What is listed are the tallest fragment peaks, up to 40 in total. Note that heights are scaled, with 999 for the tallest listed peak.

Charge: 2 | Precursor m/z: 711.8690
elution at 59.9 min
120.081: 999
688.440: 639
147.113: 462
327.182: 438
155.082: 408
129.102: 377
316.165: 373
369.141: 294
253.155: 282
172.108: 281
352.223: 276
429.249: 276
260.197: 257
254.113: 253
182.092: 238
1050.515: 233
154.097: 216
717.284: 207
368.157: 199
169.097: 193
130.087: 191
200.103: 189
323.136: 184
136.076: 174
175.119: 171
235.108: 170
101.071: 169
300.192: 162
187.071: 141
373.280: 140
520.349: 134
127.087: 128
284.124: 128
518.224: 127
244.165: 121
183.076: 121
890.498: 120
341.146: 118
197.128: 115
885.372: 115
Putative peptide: QAADFSDPAFILK
Probability correct: 99%
Share of listed intensity explained: 68%; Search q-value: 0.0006; Protein: Serpin family D member 1 (SERPIND1, F7BM31); Protein positions: 246-258; Protein's organism: Equus caballus; Precursor neutral mass: 1421.723 Da; Cleavage: one end was not made by the enzyme
Fragment ions:
- 101.071: a1
- 120.081: Imm-F
- 129.102: y1-H2O
- 130.087: y1-NH3
- 147.113: y1
- 169.097: internal PA
- 172.108: a2
- 182.092: b2-H2O
- 183.076: b2-NH3
- 187.071: internal AD
- 200.103: b2
- 235.108: internal FS
- 254.113: b3-NH3
- 260.197: y2
- 284.124: internal DPA
- 316.165: internal PAF
- 368.157: b4-H2O
- 369.141: b4-NH3
- 373.280: y3
- 429.249: internal PAFI
- 520.349: y4
- 688.440: y6
- 717.284: b7-H2O
- 885.372: b9-H2O
- 890.498: y8

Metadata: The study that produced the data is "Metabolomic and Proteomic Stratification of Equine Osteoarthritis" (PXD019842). Sample organism: Equus caballus. Conditions of this sample: material: synovial fluid; extract: ProteoMiner depleted. Digestion was done with trypsin. Instrument for these spectra: Q Exactive.